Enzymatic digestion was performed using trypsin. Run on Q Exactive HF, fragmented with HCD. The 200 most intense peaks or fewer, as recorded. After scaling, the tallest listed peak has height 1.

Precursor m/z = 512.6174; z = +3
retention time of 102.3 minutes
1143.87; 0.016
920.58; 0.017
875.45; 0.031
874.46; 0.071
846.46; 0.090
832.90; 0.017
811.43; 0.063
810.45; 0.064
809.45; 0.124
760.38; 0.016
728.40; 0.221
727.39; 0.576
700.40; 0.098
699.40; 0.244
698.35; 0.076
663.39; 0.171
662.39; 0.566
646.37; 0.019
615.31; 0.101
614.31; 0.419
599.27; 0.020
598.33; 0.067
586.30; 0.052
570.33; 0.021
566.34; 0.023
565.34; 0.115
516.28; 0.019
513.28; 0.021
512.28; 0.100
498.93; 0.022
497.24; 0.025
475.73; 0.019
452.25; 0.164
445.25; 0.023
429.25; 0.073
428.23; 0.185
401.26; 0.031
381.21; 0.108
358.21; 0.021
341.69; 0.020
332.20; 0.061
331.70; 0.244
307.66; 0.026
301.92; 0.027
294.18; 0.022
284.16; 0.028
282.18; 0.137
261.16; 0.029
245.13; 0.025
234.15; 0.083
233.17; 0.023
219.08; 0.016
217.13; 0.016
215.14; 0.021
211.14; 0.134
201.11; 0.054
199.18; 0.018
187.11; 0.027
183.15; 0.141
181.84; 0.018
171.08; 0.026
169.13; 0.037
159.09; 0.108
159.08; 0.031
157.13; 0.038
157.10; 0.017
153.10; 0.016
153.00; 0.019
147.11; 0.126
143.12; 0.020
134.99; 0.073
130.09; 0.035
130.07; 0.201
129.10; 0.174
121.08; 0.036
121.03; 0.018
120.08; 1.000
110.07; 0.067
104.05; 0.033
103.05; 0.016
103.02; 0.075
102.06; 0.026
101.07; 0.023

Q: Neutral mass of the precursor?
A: Using (m/z − 1.00728) × 3, the mass is 1534.830 Da.

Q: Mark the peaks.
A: 147.11 = y1 +K, 234.15 = y2 +S, 381.21 = y3 +F, 452.25 = y4 +A, 565.34 = y5 +L, 662.39 = y6 +P, 331.70 = y6^2+, 428.23 = b4, 614.31 = b5 +W, 307.66 = b5^2+, 727.39 = b6 +L, 874.46 = b7 +F, 129.10 = y1-H2O, 130.09 = y1-NH3, 699.40 = a6, 846.46 = a7, 183.15 = int PL-CO, 211.14 = int PL, 217.13 = int FP-CO, 245.13 = int FP, 282.18 = int PLA, 332.20 = int LAF, 358.21 = int LFP, 102.06 = immonium E, 120.08 = immonium F, 159.09 = immonium W, 121.08 = immonium F M+1, 566.34 = y5 M+1, 615.31 = b5 M+1, 663.39 = y6 M+1, 700.40 = a6 M+1, 728.40 = b6 M+1

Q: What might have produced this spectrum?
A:
* RAAEWLFPLAFSK: almost certain, 99%

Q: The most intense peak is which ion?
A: mz=120.08; ion=immonium F; description=the immonium ion of phenylalanine

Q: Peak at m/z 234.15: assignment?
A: m/z 234.15 is labelled y2, which refers to the last 2 residues (SK), charge 1+.

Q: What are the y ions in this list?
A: y1, y2, y3, y4, y5 and y6.